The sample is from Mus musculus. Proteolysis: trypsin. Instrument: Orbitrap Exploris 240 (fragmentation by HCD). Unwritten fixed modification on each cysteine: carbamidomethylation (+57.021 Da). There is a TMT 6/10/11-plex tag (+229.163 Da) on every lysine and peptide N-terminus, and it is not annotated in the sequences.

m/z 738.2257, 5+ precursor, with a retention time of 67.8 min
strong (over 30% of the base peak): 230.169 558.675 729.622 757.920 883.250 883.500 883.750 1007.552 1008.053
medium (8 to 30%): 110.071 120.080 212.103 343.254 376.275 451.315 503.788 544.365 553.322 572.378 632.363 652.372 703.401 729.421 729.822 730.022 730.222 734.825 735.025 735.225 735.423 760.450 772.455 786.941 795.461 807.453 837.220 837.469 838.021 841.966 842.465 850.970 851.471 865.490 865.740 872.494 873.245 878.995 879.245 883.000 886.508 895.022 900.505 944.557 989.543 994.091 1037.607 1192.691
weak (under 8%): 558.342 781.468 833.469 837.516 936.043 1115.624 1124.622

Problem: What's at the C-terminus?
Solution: Lysine, i.e. K.

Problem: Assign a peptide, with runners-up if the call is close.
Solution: LTGMAFRVPTPNVSVVDLTCRLEKPAK, confident, 99%

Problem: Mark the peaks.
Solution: imm F = 120.08 | int. PN = 212.10 | tag ion = 230.17 | b1 = 343.25 | y1 = 376.28 | y4 2+ = 451.32 | b7 2+ = 503.79 | y3 = 544.37 | b8 2+ = 553.32 | y10 3+ = 558.68 | y6 2+ = 572.38 | b4 = 632.36 | b10 2+ = 652.37 | b5 = 703.40 | precursor-NH3 5+ = 734.83 | precursor-NH3 5+ M+1 = 735.03 | precursor-NH3 5+ M+2 = 735.23 | precursor-NH3 5+ M+3 = 735.42 | b12 2+ = 757.92 | y9-NH3 2+ = 772.46 | y17 3+ = 795.46 | b13 2+ = 807.45 | y10 2+ = 837.52 | y10 2+ M+1 = 838.02 | b14-H2O 2+ = 841.97 | b14-NH3 2+ = 842.47 | b14 2+ = 850.97 | b14 2+ M+1 = 851.47 | y11-NH3 2+ = 886.51 | y11 2+ = 895.02 | b15 2+ = 900.51 | y12-NH3 2+ = 936.04 | y12 2+ = 944.56 | b7-NH3 = 989.54 | y13 2+ = 994.09 | b17 2+ = 1007.55 | b17 2+ M+1 = 1008.05 | y14 2+ = 1037.61 | y26 3+ = 1115.62 | y17 2+ = 1192.69

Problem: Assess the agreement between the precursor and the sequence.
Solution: The m/z should be 738.2270 in theory, so the error is -1.7 ppm.

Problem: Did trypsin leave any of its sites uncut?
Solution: 2; cleavage was missed after R7 and R21.

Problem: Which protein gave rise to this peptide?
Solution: Glyceraldehyde-3-phosphate dehydrogenase (Gapdh, P16858), residues 226 to 252 (shared; other genes: 1).